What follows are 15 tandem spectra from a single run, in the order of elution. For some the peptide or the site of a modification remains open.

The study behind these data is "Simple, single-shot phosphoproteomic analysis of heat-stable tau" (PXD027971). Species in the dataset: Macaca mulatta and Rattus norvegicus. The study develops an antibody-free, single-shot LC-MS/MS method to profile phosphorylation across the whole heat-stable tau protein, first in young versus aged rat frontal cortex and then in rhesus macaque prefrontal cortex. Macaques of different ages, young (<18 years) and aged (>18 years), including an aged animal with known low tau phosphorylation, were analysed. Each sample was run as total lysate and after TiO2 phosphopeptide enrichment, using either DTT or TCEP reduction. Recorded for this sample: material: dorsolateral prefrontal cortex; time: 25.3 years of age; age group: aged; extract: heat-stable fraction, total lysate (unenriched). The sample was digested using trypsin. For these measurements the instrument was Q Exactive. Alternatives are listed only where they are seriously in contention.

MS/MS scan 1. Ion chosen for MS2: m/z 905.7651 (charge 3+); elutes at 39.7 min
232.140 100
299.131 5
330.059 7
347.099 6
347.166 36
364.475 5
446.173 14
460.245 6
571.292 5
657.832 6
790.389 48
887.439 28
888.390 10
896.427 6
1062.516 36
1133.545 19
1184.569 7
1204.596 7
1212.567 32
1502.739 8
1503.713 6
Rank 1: SQNRPQGQSTQPSNAAGTNATSASTPR via the M+1 peak - uncertain
Assignments: 460.245 -> y4, 1062.516 -> y11, 1133.545 -> y12, 1204.596 -> y13, 1502.739 -> y16, 896.427 -> b8, 1212.567 -> b11, 887.439 -> y9-NH3, 1184.569 -> y24-NH3++, 299.131 -> int PSN

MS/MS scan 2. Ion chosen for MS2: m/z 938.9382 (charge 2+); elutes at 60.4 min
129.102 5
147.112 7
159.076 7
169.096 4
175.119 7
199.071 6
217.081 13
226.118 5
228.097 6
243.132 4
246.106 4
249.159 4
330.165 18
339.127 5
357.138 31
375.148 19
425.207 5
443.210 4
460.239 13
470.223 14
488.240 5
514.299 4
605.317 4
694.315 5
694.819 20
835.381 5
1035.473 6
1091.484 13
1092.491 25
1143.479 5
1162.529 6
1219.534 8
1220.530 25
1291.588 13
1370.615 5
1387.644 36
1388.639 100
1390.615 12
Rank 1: SASELPAGAGAENDTEEVK via the M+2 peak - secure
Assignments: 147.112 -> y1, 605.317 -> y5, 1091.484 -> y10, 1162.529 -> y11, 1219.534 -> y12, 1387.644 -> y14, 694.315 -> y14++, 159.076 -> b2, 246.106 -> b3, 375.148 -> b4, 488.240 -> b5, 129.102 -> y1-H2O, 1370.615 -> y14-NH3, 228.097 -> b3-H2O, 357.138 -> b4-H2O, 470.223 -> b5-H2O, 460.239 -> a5, 226.118 -> int PAG, 330.165 -> int SEL, 694.819 -> y14++ isotope, 1092.491 -> y10 isotope, 1220.530 -> y12 isotope, 1388.639 -> y14 isotope

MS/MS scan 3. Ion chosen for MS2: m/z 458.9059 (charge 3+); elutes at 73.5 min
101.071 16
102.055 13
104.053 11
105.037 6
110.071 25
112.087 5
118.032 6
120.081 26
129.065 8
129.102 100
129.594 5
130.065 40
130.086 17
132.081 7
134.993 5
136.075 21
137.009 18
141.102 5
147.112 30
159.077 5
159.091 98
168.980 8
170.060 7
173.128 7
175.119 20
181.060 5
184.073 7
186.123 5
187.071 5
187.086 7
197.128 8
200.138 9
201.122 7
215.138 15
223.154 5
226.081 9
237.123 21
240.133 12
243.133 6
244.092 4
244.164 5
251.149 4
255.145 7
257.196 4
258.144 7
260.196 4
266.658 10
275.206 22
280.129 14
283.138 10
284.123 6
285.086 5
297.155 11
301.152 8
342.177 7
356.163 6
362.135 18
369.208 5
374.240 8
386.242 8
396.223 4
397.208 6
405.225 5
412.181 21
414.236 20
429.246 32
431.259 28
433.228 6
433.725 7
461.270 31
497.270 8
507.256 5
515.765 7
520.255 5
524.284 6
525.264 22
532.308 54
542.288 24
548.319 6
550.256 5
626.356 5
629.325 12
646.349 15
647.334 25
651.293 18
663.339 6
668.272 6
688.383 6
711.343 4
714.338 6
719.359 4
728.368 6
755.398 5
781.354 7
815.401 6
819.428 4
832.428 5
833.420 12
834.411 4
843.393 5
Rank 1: KGDLQWN[Deamidated]AGEKK - secure
Precursor mass error: +1.4 ppm
Assignments: 147.112 -> y1, 275.206 -> y2, 461.270 -> y4, 532.308 -> y5, 266.658 -> y5++, 647.334 -> y6, 833.420 -> y7, 186.123 -> b2, 301.152 -> b3, 414.236 -> b4, 542.288 -> b5, 728.368 -> b6, 843.393 -> b7, 129.102 -> y1-H2O, 130.086 -> y1-NH3, 257.196 -> y2-H2O, 129.594 -> y2-NH3++, 386.242 -> y3-H2O, 258.144 -> y5-NH3++, 629.325 -> y6-H2O, 815.401 -> y7-H2O, 283.138 -> b3-H2O, 284.123 -> b3-NH3, 396.223 -> b4-H2O, 397.208 -> b4-NH3, 524.284 -> b5-H2O, 525.264 -> b5-NH3, 711.343 -> b6-NH3, 244.092 -> int N[Deamidated]AG, 101.071 -> Q immonium, 102.055 -> E immonium, 159.091 -> W immonium

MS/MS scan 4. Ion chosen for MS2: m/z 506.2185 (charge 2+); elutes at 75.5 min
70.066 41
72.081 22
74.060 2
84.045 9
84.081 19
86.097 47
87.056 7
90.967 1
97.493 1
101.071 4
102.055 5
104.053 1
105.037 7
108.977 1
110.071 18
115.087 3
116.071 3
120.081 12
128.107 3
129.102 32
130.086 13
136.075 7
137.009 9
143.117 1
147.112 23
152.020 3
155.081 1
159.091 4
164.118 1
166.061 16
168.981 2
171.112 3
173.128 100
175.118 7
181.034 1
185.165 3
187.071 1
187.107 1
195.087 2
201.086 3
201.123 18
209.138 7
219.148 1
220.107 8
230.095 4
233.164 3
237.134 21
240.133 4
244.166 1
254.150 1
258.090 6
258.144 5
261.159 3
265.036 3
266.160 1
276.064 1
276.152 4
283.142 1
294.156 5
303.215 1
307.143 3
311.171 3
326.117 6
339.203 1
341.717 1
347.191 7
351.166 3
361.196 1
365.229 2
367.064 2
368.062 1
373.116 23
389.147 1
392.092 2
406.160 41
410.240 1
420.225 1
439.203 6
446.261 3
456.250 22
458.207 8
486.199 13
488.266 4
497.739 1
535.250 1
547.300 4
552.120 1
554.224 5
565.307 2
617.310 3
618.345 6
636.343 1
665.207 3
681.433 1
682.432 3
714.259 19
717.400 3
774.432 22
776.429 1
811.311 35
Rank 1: TVPC[Carbamidomethyl]T[Phospho]TRP - uncertain or TVPC[Carbamidomethyl]TT[Phospho]RP - outside chance
The site of the modification is ambiguous.
Assignments (first sequence): 116.071 -> y1, 554.224 -> y4, 714.259 -> y5, 811.311 -> y6, 406.160 -> y6++, 201.123 -> b2, 458.207 -> b4, 456.250 -> y4-H3PO4, 74.060 -> a1, 173.128 -> a2, 70.066 -> P immonium, 72.081 -> V immonium

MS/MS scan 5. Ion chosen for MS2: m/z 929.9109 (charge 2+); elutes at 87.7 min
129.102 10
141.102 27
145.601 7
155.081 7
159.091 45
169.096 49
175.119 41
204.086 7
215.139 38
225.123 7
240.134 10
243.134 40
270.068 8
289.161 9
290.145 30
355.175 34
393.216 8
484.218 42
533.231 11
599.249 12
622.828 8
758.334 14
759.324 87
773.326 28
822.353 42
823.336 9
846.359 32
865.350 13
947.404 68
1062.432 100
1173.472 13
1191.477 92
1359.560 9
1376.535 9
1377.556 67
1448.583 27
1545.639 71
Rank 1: ELAPAWEDTSPEQDN[Deamidated]R - secure
Precursor mass error: +3.0 ppm
Assignments: 175.119 -> y1, 290.145 -> y2, 533.231 -> y4, 759.324 -> y6, 846.359 -> y7, 947.404 -> y8, 1062.432 -> y9, 1191.477 -> y10, 1377.556 -> y11, 1448.583 -> y12, 1545.639 -> y13, 773.326 -> y13++, 243.134 -> b2, 1173.472 -> y10-H2O, 225.123 -> b2-H2O, 393.216 -> b4-H2O, 215.139 -> a2, 141.102 -> int AP-CO, 169.096 -> int AP, 240.134 -> int APA, 355.175 -> int PAW, 484.218 -> int PAWE, 599.249 -> int PAWED, 159.091 -> W immonium

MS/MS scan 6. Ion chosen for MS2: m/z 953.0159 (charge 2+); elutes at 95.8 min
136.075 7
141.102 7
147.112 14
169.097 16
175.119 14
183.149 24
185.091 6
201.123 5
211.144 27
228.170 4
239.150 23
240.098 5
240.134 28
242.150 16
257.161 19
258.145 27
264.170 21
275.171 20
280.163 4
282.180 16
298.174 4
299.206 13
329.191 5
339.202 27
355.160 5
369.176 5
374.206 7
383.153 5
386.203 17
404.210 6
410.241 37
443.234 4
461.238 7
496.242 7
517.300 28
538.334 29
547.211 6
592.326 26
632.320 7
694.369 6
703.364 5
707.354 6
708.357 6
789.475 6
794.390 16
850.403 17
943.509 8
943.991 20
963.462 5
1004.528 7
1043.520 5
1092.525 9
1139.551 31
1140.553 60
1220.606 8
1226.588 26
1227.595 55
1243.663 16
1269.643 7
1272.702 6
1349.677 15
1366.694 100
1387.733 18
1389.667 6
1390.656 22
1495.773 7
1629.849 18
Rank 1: APLQKPHQTSLADLEQK via the M+1 peak - secure
Assignments: 147.112 -> y1, 275.171 -> y2, 404.210 -> y3, 517.300 -> y4, 632.320 -> y5, 703.364 -> y6, 1004.528 -> y9, 1269.643 -> y11, 1366.694 -> y12, 169.097 -> b2, 282.180 -> b3, 410.241 -> b4, 538.334 -> b5, 1272.702 -> b12, 1387.733 -> b13, 694.369 -> b13++, 1629.849 -> b15, 257.161 -> y2-H2O, 258.145 -> y2-NH3, 386.203 -> y3-H2O, 443.234 -> y8-H2O++, 1349.677 -> y12-NH3, 264.170 -> b3-H2O, 592.326 -> b11-H2O++, 141.102 -> a2, 943.509 -> precursor-H2O++, 943.991 -> precursor-NH3++, 183.149 -> int PL-CO, 201.123 -> int SL, 211.144 -> int PL, 242.150 -> int LQ, 339.202 -> int PLQ

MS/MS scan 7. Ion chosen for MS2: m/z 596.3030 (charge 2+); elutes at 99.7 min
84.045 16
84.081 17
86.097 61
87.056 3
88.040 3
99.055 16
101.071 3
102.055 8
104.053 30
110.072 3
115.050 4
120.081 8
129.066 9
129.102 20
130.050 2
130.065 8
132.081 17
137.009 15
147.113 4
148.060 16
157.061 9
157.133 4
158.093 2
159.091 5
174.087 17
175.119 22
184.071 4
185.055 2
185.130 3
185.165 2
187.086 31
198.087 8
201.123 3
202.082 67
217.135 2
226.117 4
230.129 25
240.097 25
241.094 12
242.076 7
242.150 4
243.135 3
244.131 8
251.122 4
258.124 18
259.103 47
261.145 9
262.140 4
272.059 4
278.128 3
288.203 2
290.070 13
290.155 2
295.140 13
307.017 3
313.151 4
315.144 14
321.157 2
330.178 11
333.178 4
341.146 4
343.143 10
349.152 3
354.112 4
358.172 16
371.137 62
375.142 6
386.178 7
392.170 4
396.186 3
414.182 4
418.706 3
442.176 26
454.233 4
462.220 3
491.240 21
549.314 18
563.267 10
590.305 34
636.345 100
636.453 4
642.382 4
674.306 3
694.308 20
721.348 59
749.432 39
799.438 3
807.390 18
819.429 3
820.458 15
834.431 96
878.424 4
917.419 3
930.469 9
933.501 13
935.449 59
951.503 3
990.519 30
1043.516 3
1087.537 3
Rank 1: NSGVLMVVNCR - secure
Precursor mass error: +1.2 ppm
Assignments: 175.119 -> y1, 278.128 -> y2, 392.170 -> y3, 491.240 -> y4, 590.305 -> y5, 721.348 -> y6, 834.431 -> y7, 933.501 -> y8, 990.519 -> y9, 202.082 -> b2, 259.103 -> b3, 358.172 -> b4, 158.093 -> y1-NH3, 375.142 -> y3-NH3, 184.071 -> b2-H2O, 185.055 -> b2-NH3, 241.094 -> b3-H2O, 242.076 -> b3-NH3, 341.146 -> b4-NH3, 454.233 -> b5-NH3, 87.056 -> a1, 174.087 -> a2, 330.178 -> a4, 226.117 -> int SGV-H2O, 244.131 -> int SGV, 86.097 -> L/I immonium, 104.053 -> M immonium

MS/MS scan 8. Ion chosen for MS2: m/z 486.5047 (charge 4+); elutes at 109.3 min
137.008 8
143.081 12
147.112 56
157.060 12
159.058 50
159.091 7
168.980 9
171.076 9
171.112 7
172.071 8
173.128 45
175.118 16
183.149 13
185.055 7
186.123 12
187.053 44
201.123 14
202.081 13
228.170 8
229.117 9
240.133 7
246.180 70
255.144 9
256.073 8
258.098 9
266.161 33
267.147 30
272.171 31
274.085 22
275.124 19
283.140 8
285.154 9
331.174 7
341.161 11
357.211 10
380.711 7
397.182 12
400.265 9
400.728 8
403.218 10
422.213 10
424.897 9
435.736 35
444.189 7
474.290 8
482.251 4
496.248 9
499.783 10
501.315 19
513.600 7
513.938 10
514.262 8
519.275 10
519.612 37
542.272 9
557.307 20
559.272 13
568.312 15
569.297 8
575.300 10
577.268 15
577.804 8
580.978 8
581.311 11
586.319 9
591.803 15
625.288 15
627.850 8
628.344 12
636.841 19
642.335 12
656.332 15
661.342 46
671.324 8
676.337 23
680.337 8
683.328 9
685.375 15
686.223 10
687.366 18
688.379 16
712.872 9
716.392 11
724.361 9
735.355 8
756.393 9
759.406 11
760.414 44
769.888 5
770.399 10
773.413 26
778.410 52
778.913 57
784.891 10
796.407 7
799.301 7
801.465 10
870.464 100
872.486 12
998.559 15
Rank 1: SNGKWDRPQIVC[Carbamidomethyl]TKPR via the M+1 peak - probable
Assignments: 175.118 -> y1, 272.171 -> y2, 400.265 -> y3, 501.315 -> y4, 661.342 -> y5, 331.174 -> y5++, 760.414 -> y6, 380.711 -> y6++, 627.850 -> y10++, 685.375 -> y11++, 778.410 -> y12++, 519.275 -> y12+++, 580.978 -> y14+++, 202.081 -> b2, 591.803 -> b10++, 255.144 -> y2-NH3, 769.888 -> y12-NH3++, 185.055 -> b2-NH3, 159.091 -> W immonium, 519.612 -> y12+++ isotope, 581.311 -> y14+++ isotope, 778.913 -> y12++ isotope

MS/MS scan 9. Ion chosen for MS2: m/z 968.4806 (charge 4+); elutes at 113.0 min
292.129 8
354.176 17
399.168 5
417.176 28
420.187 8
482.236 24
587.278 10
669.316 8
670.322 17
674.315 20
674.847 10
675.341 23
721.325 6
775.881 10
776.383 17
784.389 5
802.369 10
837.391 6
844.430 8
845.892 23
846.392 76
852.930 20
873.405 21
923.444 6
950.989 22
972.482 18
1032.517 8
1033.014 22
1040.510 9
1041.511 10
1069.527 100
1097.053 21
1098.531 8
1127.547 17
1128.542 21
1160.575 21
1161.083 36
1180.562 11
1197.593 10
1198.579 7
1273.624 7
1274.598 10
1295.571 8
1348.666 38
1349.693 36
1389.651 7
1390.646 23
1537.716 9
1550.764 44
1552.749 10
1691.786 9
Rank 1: RPPEQQQPHHIPTSAPVYQ[Deamidated]QPQQQPVAQSYGGYK - uncertain or RPPEQQQPHHIPTSAPVYQQPQQQPVAQSYGGYK via the M+1 peak - outside chance or RPPEQQQPHHIPTSAPVYQQ[Deamidated]PQQQPVAQSYGGYK - outside chance
Assignments (first sequence): 587.278 -> y5, 674.315 -> y6, 802.369 -> y7, 873.405 -> y8, 972.482 -> y9, 1069.527 -> y10, 1197.593 -> y11, 1550.764 -> y14, 775.881 -> y14++, 1098.531 -> b9, 1348.666 -> b11, 674.847 -> b11++, 852.930 -> b15++, 950.989 -> b17++, 1032.517 -> b18++, 1097.053 -> b19++, 1161.083 -> b20++, 1273.624 -> b22++, 1180.562 -> y11-NH3, 844.430 -> b15-NH3++, 354.176 -> int QQP, 482.236 -> int QQQP, 776.383 -> y14++ isotope

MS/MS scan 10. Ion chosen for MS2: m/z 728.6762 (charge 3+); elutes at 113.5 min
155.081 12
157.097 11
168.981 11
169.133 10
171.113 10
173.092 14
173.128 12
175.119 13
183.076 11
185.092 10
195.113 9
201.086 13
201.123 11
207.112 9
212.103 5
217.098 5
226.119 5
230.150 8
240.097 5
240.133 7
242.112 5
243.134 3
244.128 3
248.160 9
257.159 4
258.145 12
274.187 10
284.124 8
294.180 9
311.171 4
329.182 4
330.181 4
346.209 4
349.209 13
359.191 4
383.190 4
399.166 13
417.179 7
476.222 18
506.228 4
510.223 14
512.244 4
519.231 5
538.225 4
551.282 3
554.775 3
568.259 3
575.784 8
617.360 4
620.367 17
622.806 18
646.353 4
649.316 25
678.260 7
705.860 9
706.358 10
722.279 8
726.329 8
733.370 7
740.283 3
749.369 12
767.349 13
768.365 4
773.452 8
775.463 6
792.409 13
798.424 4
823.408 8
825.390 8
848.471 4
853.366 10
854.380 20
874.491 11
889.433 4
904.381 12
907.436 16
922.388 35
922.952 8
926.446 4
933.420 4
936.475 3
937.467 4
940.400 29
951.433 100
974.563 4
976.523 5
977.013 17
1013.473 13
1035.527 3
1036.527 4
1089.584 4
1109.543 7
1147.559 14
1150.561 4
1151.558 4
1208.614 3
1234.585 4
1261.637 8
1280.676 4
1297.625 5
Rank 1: EAEAHSDLSPPVPSFNCEVR - secure
Precursor mass error: +5.2 ppm
Assignments: 175.119 -> y1, 274.187 -> y2, 767.349 -> y6, 854.380 -> y7, 951.433 -> y8, 476.222 -> y8++, 1147.559 -> y10, 622.806 -> y11++, 201.086 -> b2, 538.225 -> b5, 740.283 -> b7, 853.366 -> b8, 940.400 -> b9, 519.231 -> b10++, 257.159 -> y2-NH3, 933.420 -> y8-H2O, 183.076 -> b2-H2O, 722.279 -> b7-H2O, 922.388 -> b9-H2O, 510.223 -> b10-H2O++, 173.092 -> a2, 294.180 -> int PPV

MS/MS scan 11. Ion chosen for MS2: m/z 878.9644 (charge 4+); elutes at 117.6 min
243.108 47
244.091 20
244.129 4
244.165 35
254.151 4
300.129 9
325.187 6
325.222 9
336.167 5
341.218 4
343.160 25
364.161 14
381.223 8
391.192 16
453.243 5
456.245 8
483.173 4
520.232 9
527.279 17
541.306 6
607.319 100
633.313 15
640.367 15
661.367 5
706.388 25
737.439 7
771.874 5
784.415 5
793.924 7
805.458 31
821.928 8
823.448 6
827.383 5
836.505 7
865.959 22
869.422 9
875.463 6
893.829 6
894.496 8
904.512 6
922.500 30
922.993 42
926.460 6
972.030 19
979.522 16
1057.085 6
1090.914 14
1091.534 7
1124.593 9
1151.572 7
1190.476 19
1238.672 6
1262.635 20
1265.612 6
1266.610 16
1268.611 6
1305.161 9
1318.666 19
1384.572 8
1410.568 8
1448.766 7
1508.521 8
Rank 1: NQGSMVSEPVKNQGLVISGPVKDQDVVVPEHPK via the M+1 peak - favoured or NQGSMVSEPVKN[Deamidated]QGLVISGPVKDQDVVVPEHPK - outside chance
The 1 Da shift has two readings: isotope or deamidation.
Assignments (first sequence): 244.165 -> y2, 381.223 -> y3, 607.319 -> y5, 706.388 -> y6, 805.458 -> y7, 1262.635 -> y11, 793.924 -> y14++, 865.959 -> y16++, 922.500 -> y17++, 972.030 -> y18++, 1057.085 -> y20++, 893.829 -> y25+++, 243.108 -> b2, 300.129 -> b3, 926.460 -> b18-NH3++, 244.091 -> int DQ, 244.129 -> int KD, 254.151 -> int GPV, 325.222 -> int PVK, 343.160 -> int QDV, 364.161 -> int PEH, 922.993 -> y17++ isotope

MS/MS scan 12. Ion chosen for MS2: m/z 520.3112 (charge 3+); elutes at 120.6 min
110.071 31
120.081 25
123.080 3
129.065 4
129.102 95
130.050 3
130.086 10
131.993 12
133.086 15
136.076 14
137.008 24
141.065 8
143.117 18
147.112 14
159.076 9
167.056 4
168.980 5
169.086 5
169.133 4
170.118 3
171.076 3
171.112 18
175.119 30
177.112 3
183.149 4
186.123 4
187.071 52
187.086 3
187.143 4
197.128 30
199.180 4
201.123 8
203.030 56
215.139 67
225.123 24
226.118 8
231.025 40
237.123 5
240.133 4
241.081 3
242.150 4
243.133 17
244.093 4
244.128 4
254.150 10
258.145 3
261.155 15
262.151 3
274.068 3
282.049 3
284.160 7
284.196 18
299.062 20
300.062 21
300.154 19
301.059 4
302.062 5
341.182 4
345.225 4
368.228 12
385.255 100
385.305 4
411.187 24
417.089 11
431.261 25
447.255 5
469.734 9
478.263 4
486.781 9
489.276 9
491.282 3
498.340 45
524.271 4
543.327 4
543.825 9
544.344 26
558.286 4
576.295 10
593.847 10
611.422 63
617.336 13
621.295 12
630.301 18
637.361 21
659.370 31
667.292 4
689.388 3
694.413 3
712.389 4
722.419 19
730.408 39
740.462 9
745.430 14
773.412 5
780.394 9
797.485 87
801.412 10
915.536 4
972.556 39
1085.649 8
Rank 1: LGLSTLGGLKQNLSR via the M+2 peak - secure
Assignments: 175.119 -> y1, 262.151 -> y2, 489.276 -> y4, 617.336 -> y5, 745.430 -> y6, 915.536 -> y8, 972.556 -> y9, 486.781 -> y9++, 1085.649 -> y10, 543.327 -> y10++, 593.847 -> y11++, 637.361 -> y12++, 722.419 -> y14++, 171.112 -> b2, 284.196 -> b3, 478.263 -> y9-NH3++, 143.117 -> a2, 543.825 -> y10++ isotope

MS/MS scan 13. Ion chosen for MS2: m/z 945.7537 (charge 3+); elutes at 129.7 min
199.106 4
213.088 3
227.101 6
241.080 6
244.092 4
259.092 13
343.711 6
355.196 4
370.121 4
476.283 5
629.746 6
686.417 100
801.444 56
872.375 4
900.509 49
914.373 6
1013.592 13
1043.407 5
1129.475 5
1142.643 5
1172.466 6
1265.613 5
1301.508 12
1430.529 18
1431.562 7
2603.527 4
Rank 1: MLT[Phospho]GS[Phospho]GDPKEEEEEELVDPLTTVR via the M+1 peak - probable
Assignments: 476.283 -> y4, 686.417 -> y6, 343.711 -> y6++, 801.444 -> y7, 900.509 -> y8, 1013.592 -> y9, 1142.643 -> y10, 213.088 -> int DP, 241.080 -> int EE-H2O, 259.092 -> int EE, 355.196 -> int PKE

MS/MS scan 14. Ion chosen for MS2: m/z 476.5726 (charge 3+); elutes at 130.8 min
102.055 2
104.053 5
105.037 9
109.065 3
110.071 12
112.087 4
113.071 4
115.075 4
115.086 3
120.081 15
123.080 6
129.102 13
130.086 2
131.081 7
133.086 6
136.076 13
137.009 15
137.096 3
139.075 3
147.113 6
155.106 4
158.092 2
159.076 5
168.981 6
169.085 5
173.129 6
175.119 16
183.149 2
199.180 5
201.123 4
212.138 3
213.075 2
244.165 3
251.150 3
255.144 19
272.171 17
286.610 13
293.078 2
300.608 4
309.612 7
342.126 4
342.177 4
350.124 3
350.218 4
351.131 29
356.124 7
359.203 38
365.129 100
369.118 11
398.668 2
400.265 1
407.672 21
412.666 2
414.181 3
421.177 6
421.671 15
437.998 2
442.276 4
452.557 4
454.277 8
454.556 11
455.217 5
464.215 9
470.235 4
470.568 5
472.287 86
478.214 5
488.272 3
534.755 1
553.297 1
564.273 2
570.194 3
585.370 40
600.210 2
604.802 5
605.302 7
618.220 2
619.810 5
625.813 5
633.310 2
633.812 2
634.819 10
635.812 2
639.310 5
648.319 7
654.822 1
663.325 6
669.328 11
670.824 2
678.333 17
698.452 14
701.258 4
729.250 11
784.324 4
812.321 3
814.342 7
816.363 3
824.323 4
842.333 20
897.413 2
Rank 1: AAVNVS[Phospho]YGISLPR via the M+1 peak - outside chance
Assignments: 175.119 -> y1, 272.171 -> y2, 472.287 -> y4, 585.370 -> y5, 678.333 -> y12++, 158.092 -> y1-NH3, 255.144 -> y2-NH3, 454.277 -> y4-H2O, 478.214 -> y8-NH3++, 633.812 -> y11-H2O++, 669.328 -> y12-H2O++, 115.086 -> a2, 470.235 -> precursor-H2O+++, 470.568 -> precursor-NH3+++, 112.087 -> R-NH3 immonium, 136.076 -> Y immonium

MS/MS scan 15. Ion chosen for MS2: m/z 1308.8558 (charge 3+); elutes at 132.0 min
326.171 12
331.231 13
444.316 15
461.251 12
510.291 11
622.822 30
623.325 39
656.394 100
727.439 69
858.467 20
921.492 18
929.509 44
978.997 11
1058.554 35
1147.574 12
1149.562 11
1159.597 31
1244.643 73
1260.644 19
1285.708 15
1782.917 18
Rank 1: IDEPST[Phospho]PYHSMMGDDEDAC[Carbamidomethyl]SDTETTEAMAPDILAK via the M+1 peak - outside chance or IDEPS[Phospho]TPYHSMMGDDEDAC[Carbamidomethyl]SDTETTEAMAPDILAK via the M+1 peak - outside chance or IDEPSTPYHS[Phospho]MMGDDEDAC[Carbamidomethyl]SDTETTEAMAPDILAK via the M+1 peak - outside chance or IDEPSTPYHSMMGDDEDAC[Carbamidomethyl]S[Phospho]DTETTEAMAPDILAK via the M+1 peak - outside chance
The site of the modification is ambiguous.
Assignments (first sequence): 331.231 -> y3, 444.316 -> y4, 656.394 -> y6, 858.467 -> y8, 929.509 -> y9, 1058.554 -> y10, 1159.597 -> y11, 1260.644 -> y12, 326.171 -> int PDI, 510.291 -> int PDILA